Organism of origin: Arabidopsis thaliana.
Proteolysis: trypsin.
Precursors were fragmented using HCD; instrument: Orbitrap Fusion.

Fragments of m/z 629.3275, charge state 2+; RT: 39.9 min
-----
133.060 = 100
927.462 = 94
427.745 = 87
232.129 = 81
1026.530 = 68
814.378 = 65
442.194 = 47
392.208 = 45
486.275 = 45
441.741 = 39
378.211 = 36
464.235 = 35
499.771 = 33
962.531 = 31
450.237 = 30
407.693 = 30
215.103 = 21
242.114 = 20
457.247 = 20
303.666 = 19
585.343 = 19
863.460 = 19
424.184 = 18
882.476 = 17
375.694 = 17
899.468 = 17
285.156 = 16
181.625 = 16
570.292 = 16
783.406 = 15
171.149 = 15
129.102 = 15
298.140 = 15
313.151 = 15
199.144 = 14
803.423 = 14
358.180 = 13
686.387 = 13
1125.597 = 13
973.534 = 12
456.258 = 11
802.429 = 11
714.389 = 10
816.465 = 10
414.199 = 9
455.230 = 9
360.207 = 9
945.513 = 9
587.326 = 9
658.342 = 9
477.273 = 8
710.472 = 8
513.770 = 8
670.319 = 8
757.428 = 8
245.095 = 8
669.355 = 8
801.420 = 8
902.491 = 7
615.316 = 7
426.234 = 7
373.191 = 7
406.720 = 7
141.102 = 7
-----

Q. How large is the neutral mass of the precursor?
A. Take the m/z, subtract 1.00728, multiply what remains by 2, and you get 1256.640 Da.

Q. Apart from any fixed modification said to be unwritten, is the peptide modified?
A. Yes. To report: oxidation on M8.

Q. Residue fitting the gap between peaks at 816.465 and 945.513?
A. Subtraction gives 129.048, which matches the residue mass of glutamate (E) (129.043).

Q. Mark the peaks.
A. 133.060 (y1+ +N), 232.129 (y2+ +V), 816.465 (y7+), 945.513 (y8+ +E), 242.114 (b3+ +SGP), 313.151 (b4+ +A), 442.194 (b5+ +E), 570.292 (b6+ +K), 814.378 (b8+ +PM[Oxidation]), 407.693 (b8++), 927.462 (b9+ +I), 464.235 (b9++), 1026.530 (b10+ +V), 513.770 (b10++), 1125.597 (b11+ +V), 215.103 (y2-NH3+), 499.771 (y9-H2O++), 424.184 (b5-H2O+), 863.460 (b9-CH4SO+), 455.230 (b9-H2O++), 962.531 (b10-CH4SO+), 285.156 (a4+), 414.199 (a5+), 899.468 (a9+), 171.149 (internal VV-CO), 199.144 (internal VV), 245.095 (internal PM[Oxidation]), 298.140 (internal PAE), 358.180 (internal PM[Oxidation]I), 373.191 (internal KPM[Oxidation]), 426.234 (internal PAEK), 457.247 (internal PM[Oxidation]IV), 486.275 (internal KPM[Oxidation]I)

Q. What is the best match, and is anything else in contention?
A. SGPAEKPM[Oxidation]IVVN
Certainty: 0.98

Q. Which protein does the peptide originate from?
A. Heat shock 70 kDa protein 3 (HSP70-3, O65719), residues 99 to 110.